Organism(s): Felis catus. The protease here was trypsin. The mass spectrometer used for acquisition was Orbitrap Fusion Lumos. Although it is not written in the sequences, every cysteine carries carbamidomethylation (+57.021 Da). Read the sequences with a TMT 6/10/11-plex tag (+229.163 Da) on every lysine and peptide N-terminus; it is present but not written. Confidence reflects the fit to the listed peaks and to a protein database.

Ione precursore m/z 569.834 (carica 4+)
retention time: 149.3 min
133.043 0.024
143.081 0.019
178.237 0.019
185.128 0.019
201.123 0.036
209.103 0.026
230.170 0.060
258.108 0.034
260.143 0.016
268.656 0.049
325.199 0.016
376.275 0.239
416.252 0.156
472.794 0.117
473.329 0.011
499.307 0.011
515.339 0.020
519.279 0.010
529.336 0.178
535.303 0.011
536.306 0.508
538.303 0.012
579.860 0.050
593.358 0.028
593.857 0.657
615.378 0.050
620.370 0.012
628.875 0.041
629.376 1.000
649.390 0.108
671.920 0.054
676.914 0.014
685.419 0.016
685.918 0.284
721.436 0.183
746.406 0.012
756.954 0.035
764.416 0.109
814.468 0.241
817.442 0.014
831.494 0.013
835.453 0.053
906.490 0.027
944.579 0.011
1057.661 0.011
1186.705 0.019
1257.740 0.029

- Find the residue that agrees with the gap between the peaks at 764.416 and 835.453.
  The difference is 71.037, which corresponds to alanine (A), residue mass 71.037.

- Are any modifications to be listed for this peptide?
  None to report.

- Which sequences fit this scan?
  EKDILEAIAADLCK
Estimated probability: 99%

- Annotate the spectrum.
  m/z 376.275: y1
m/z 536.306: y2
m/z 268.656: y2++
m/z 649.390: y3
m/z 325.199: y3++
m/z 764.416: y4
m/z 835.453: y5
m/z 906.490: y6
m/z 831.494: b3
m/z 416.252: b3++
m/z 944.579: b4
m/z 472.794: b4++
m/z 1057.661: b5
m/z 529.336: b5++
m/z 1186.705: b6
m/z 593.857: b6++
m/z 1257.740: b7
m/z 629.376: b7++
m/z 685.918: b8++
m/z 721.436: b9++
m/z 756.954: b10++
m/z 814.468: b11++
m/z 519.279: y2-NH3
m/z 260.143: y2-NH3++
m/z 746.406: y4-H2O
m/z 817.442: y5-H2O
m/z 620.370: b7-H2O++
m/z 676.914: b8-H2O++
m/z 143.081: internal AA
m/z 185.128: internal AI
m/z 258.108: internal AAD
m/z 133.043: imm. C(cam)
m/z 230.170: cleaved tag

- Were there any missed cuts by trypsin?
  Yes, 1: after K2.

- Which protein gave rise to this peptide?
  Aldehyde dehydrogenase (ALDH3A2, A0ABI7XY13), residues 38 to 51.

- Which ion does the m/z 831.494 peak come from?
  m/z 831.494 is labelled b3, which refers to the first 3 residues (EKD), charge 1+.